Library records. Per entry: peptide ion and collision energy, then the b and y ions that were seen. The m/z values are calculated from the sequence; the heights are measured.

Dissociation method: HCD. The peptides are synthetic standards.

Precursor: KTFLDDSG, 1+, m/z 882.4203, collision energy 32
(163.071;130) [y2]
(230.150;290) [b2]
(278.098;100) [y3]
(377.218;450) [b3]
(393.125;190) [y4]
(490.302;609) [b4]
(506.209;250) [y5]
(605.329;989) [b5]
(653.278;350) [y6]
(720.356;999) [b6]
(754.325;170) [y7]
(807.388;330) [b7]

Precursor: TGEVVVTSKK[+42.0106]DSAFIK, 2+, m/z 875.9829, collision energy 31
(147.113;250) [y1]
(159.076;70) [b2]
(260.197;170) [y2]
(288.119;759) [b3]
(387.187;879) [b4]
(407.265;50) [y3]
(486.256;500) [b5]
(565.334;190) [y5]
(585.324;140) [b6]
(633.359;210) [y11 2+]
(680.361;60) [y6]
(682.893;390) [y12 2+]
(732.427;200) [y13 2+]
(850.467;190) [y7]
(978.562;170) [y8]
(1065.594;410) [y9]
(1071.604;60) [b10]
(1166.642;999) [y10]
(1186.631;50) [b11]
(1265.710;789) [y11]
(1344.701;50) [b13]
(1364.778;350) [y12]
(1491.769;50) [b14]

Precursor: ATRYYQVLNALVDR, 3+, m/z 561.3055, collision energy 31
(175.119;210) [y1]
(290.146;60) [y2]
(328.164;30) [b5 2+]
(329.193;30) [b3]
(389.214;330) [y3]
(392.193;200) [b6 2+]
(441.727;90) [b7 2+]
(492.257;30) [b4]
(498.269;20) [b8 2+]
(502.298;360) [y4]
(555.291;20) [b9 2+]
(573.336;370) [y5]
(590.809;70) [b10 2+]
(655.320;130) [b5]
(687.378;999) [y6]
(783.378;559) [b6]
(800.462;320) [y7]
(882.447;509) [b7]
(899.531;80) [y8]
(995.531;90) [b8]
(1109.574;20) [b9]
(1180.611;20) [b10]

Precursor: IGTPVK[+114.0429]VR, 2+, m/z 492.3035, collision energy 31
(171.113;220) [b2]
(175.119;70) [y1]
(272.160;110) [b3]
(274.187;80) [y2]
(308.200;20) [y4 2+]
(356.727;799) [y5 2+]
(407.251;100) [y6 2+]
(516.325;260) [y3]
(615.394;250) [y4]
(710.420;20) [b6]
(712.446;999) [y5]
(813.494;60) [y6]
(870.516;290) [y7]

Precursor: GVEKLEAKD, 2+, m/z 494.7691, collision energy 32
(134.045;160) [y1]
(157.097;759) [b2]
(262.140;589) [y2]
(286.140;190) [b3]
(333.177;589) [y3]
(352.203;200) [y6 2+]
(416.724;270) [y7 2+]
(428.250;90) [b8 2+]
(462.219;310) [y4]
(527.319;360) [b5]
(575.304;659) [y5]
(656.361;410) [b6]
(703.398;589) [y6]
(727.398;659) [b7]
(832.441;999) [y7]